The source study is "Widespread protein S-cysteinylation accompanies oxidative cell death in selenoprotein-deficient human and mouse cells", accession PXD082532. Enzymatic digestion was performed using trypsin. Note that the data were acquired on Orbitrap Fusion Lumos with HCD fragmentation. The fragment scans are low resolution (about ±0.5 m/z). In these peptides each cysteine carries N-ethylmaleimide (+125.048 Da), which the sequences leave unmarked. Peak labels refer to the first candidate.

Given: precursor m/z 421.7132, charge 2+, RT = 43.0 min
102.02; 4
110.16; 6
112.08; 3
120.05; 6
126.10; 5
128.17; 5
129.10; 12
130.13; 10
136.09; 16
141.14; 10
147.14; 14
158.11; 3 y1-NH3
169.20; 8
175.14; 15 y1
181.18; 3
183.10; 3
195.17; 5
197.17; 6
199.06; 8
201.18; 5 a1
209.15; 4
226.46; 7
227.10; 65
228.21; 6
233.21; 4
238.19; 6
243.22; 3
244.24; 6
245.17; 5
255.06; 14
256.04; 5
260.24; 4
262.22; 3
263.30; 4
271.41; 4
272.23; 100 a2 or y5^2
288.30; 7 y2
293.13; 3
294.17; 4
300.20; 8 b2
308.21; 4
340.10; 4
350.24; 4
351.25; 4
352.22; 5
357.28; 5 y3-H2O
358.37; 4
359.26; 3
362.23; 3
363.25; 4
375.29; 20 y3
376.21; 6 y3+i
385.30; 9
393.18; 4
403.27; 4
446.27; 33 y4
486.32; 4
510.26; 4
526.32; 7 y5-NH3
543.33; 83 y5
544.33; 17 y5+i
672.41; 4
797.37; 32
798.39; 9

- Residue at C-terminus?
  That is arginine (R).

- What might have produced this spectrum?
  CAPASIR
Conf.: firm